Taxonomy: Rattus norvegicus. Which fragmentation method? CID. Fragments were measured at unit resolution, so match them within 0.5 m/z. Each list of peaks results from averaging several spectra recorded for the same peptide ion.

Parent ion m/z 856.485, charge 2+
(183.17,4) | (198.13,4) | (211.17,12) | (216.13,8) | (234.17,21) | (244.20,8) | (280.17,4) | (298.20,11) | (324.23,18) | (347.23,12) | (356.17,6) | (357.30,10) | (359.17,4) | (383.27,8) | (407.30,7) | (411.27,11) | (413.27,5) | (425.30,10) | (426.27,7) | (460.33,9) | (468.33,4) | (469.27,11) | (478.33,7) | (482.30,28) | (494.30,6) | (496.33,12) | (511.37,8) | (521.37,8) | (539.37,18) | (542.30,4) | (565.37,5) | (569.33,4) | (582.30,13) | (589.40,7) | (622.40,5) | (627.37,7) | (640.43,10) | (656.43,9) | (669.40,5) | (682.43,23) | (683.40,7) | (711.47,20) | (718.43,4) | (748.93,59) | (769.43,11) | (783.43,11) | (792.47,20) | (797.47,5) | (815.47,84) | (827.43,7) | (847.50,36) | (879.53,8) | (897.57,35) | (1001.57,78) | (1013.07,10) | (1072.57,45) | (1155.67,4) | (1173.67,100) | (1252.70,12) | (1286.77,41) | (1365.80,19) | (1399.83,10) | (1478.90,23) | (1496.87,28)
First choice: KSPLITAWPEELISK (very strong)
PTMs: none
Chemical formula: C80H130N18O23
Bonds covered: 13 of 14
Residues whose order the peaks leave open: S14-K15
Labelled peaks:
  198.13 b2-H2O+
  234.17 y2+
  347.23 y3+
  426.27 b4+
  460.33 y4+
  511.37 a5+
  521.37 b5-H2O+
  539.37 b5+
  589.40 y5+
  622.40 b6-H2O+
  640.43 b6+
  711.47 b7+
  718.43 y6+
  748.93 y13++
  783.43 b14++ or y14-H2O++
  792.47 y14++
  797.47 y7-H2O+
  815.47 y7+
  847.50 precursor-H2O++
  879.53 b8-H2O+
  897.57 b8+
  1001.57 y8+
  1072.57 y9+
  1155.67 y10-H2O+
  1173.67 y10+
  1252.70 b11+
  1286.77 y11+
  1365.80 b12+
  1399.83 y12+
  1478.90 b13+
  1496.87 y13+